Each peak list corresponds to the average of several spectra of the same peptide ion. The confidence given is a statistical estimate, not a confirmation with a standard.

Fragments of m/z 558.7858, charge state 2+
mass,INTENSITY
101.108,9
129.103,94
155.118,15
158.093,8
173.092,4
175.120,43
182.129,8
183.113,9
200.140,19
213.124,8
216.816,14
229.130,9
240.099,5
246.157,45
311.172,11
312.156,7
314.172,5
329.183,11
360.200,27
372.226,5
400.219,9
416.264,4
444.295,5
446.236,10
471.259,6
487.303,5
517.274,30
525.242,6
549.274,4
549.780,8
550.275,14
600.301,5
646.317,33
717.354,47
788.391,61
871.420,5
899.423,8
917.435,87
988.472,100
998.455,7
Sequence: KAEAAEAAEAR
Certainty: 99%
Other contenders: none found
Modified residues: none
Elemental formula: C45H77N15O18
Calculated monoisotopic mass: 1115.5571 Da
Intensity explained: 75%
Bond coverage: 9 of 10
Stretches of unproven order: A8-E9
Peak annotations: 101.11 = a1, 158.09 = y1-NH3, 175.12 = y1, 182.13 = b2-H2O, 183.11 = b2-NH3, 200.14 = b2, 229.13 = y2-NH3, 246.16 = y2, 311.17 = b3-H2O, 312.16 = b3-NH3, 329.18 = b3, 372.23 = a4, 400.22 = b4, 446.24 = y4, 471.26 = b5, 517.27 = y5, 549.78 = precursor-H2O^2, 550.28 = precursor-NH3^2, 600.30 = b6, 646.32 = y6, 717.35 = y7, 788.39 = y8, 871.42 = b9, 899.42 = y9-H2O, 917.44 = y9, 988.47 = y10

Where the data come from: Sample source (organism): Escherichia coli. The peptide ions were fragmented by HCD.